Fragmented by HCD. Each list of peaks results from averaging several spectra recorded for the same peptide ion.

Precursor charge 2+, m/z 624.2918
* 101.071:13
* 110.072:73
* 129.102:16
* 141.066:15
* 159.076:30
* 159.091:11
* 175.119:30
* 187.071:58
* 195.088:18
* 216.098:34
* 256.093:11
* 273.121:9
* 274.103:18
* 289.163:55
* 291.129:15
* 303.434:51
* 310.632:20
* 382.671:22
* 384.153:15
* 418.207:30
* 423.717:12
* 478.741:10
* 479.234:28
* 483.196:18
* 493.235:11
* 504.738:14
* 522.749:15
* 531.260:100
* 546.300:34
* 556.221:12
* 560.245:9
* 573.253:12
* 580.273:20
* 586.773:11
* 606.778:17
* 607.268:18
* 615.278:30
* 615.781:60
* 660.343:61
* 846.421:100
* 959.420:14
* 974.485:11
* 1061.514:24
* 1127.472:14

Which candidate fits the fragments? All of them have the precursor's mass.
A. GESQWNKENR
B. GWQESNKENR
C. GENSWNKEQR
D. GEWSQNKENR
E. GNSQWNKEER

A, GESQWNKENR. Tally of matched b and y ions: 13 for A, 6 for B, 4 for C, 9 for D and 2 for E.

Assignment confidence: confident, 99%
Assignments: 175.119 -> y1+ | 289.163 -> y2+ | 418.207 -> y3+ | 546.300 -> y4+ | 660.343 -> y5+ | 846.421 -> y6+ | 423.717 -> y6++ | 974.485 -> y7+ | 1061.514 -> y8+ | 531.260 -> y8++ | 187.071 -> b2+ | 274.103 -> b3+ | 959.420 -> b8+ | 478.741 -> y7-H2O++ | 479.234 -> y7-NH3++ | 522.749 -> y8-NH3++ | 586.773 -> y9-H2O++ | 256.093 -> b3-H2O+ | 384.153 -> b4-H2O+ | 159.076 -> a2+ | 615.781 -> parent-NH3++ | 216.098 -> internal SQ | 101.071 -> immonium Q | 159.091 -> immonium W